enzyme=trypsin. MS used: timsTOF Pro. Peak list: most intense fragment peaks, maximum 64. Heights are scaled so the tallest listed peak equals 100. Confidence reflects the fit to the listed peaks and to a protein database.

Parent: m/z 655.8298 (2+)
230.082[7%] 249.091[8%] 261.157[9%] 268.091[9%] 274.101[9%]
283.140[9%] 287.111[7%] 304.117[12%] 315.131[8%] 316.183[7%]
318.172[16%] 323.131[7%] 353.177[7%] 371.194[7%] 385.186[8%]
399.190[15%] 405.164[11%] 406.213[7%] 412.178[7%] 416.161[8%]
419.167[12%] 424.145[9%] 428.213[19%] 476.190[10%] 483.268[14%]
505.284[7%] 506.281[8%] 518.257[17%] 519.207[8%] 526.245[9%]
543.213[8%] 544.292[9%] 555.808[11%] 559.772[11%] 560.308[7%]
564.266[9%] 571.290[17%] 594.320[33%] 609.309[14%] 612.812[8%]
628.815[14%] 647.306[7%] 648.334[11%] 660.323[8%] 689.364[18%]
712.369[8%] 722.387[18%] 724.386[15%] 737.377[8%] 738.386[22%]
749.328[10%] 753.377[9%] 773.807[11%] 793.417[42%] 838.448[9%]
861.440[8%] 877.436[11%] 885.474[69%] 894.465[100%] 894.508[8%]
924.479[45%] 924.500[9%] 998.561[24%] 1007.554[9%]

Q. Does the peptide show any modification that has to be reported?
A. Modifications to report: none.

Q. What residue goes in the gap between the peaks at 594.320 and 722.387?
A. The interval measures 128.067 and matches glutamine (Q), residue mass 128.059.

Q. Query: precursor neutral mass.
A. 1309.645 Da, i.e. (m/z − 1.00728) × 2.

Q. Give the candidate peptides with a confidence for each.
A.
- SDTITAQYLNGK (0.99)

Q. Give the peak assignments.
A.
304.117	b3
316.183	internal TIT
318.172	y3
353.177	y6-NH3^2
399.190	b4-H2O
594.320	y5
722.387	y6
793.417	y7
877.436	y8-NH3
894.465	y8
1007.554	y9

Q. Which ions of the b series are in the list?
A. b3.

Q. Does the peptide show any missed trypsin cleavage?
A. No missed cleavages.

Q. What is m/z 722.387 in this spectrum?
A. m/z 722.387 corresponds to y6, i.e. the last 6 residues (QYLNGK), charge 1+.

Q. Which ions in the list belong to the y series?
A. y3, y5, y6, y7, y8 and y9.